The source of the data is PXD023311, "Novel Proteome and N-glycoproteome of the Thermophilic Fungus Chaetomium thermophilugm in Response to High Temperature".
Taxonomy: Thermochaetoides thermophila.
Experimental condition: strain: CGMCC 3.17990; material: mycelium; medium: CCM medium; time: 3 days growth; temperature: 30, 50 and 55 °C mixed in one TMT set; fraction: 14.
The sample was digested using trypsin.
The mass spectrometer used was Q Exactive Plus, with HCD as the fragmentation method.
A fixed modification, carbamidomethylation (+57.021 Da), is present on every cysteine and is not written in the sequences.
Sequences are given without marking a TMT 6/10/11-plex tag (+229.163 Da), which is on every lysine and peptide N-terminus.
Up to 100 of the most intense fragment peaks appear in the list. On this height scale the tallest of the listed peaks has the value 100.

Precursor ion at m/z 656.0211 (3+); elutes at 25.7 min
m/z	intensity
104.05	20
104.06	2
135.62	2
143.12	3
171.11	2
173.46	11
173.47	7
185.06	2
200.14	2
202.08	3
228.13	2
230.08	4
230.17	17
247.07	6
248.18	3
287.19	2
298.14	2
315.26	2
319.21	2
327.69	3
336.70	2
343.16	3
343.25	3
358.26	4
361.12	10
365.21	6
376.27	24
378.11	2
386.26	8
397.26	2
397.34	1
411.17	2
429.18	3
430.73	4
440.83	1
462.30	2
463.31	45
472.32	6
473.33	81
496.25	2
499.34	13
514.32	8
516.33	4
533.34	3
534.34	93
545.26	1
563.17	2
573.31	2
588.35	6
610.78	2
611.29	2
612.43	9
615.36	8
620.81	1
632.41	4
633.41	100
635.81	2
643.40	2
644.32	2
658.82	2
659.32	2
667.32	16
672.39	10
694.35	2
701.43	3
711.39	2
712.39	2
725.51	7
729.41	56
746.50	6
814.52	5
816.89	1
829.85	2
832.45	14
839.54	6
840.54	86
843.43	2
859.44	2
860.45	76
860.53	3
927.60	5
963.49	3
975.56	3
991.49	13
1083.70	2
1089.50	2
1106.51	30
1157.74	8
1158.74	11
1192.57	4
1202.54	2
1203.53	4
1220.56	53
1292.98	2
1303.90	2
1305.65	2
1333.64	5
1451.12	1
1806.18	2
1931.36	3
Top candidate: IGNTGGMMDNIVASK (confidence 99%)
Monoisotopic mass: 1965.0429 Da
Precursor error: -0.7 ppm
Share of listed intensity explained: 63%
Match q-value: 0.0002
From protein: ATP citrate synthase (CTHT_0015950, G0S246)
Explained peaks: 376.27: y1, 463.31: y2, 534.34: y3, 633.41: y4, 746.50: y5, 860.53: y6, 975.56: y7, 343.25: b1, 514.32: b3, 615.36: b4, 672.39: b5, 729.41: b6, 860.45: b7, 991.49: b8, 1106.51: b9, 1220.56: b10, 1333.64: b11, 358.26: y1-H2O, 516.33: y3-H2O, 711.39: b6-H2O, 843.43: b7-NH3, 1089.50: b9-NH3, 1202.54: b10-H2O, 1203.53: b10-NH3, 315.26: a1, 832.45: a7, 963.49: a8, 1192.57: a10, 1305.65: a11, 143.12: int. VA-CO, 171.11: int. VA, 200.14: int. NI-CO, 202.08: int. DN-CO, 228.13: int. NI, 230.08: int. DN, 247.07: int. MD, 343.16: int. DNI, 361.12: int. MDN, 378.11: int. MMD, 104.05: imm(M), 230.17: tag ion
Further peaks fit a co-eluting peptide: GVILLDPK [z=2] - 386.26: b2, 473.33: y2, 499.34: b3, 588.35: y3, 612.43: b4, 701.43: y4, 725.51: b5, 814.52: y5, 840.54: b6, 927.60: y6